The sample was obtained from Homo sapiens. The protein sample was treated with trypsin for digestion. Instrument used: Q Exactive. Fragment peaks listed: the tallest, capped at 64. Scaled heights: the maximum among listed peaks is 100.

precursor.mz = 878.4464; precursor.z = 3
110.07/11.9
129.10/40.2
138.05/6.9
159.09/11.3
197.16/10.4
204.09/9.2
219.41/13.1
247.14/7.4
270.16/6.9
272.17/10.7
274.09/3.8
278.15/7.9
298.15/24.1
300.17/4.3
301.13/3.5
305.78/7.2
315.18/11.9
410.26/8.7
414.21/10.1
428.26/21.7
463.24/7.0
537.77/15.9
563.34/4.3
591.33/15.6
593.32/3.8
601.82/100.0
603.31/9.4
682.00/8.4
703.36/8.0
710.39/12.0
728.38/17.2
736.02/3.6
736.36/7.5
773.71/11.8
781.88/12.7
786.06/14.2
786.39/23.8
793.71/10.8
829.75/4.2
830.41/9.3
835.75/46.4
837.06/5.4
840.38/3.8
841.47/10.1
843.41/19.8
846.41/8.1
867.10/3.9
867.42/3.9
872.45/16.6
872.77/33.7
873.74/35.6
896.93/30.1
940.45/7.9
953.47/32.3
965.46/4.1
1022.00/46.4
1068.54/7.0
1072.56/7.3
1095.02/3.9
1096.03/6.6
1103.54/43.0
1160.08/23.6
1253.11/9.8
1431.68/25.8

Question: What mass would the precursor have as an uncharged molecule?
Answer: The m/z less the proton mass (1.00728), all multiplied by 3, is 2632.317 Da.

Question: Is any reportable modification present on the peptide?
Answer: No.

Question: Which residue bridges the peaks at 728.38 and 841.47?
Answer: A difference of 113.09 is observed; it matches leucine or isoleucine (L/I), residue mass 113.08.

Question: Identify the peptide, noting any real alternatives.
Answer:
  KWIYHLTEGSTDLRTEGRPDMK [near certain]

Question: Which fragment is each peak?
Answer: 601.82 y10++, 1022.00 y18++, 835.75 y21+++, 1103.54 y19++, 129.10 y1-H2O, 872.77 precursor-NH3+++, 953.47 y17++, 896.93 y16++, 1431.68 b12, 298.15 b2-NH3, 1160.08 y20++, 428.26 b3, 728.38 b5, 872.45 precursor-H2O+++, 591.33 b4, 781.88 y14++, 110.07 H immonium, 315.18 b2, 159.09 W immonium, 272.17 int WI-CO, 841.47 b6, 414.21 int IYH, 1253.11 y21++, 410.26 b3-H2O, 846.41 y15++, 703.36 y6, 278.15 y2, 736.36 y19+++ isotope, 1072.56 b18++, 563.34 a4, 300.17 int WI, 1095.02 y19-NH3++, 736.02 y19+++, 301.13 int YH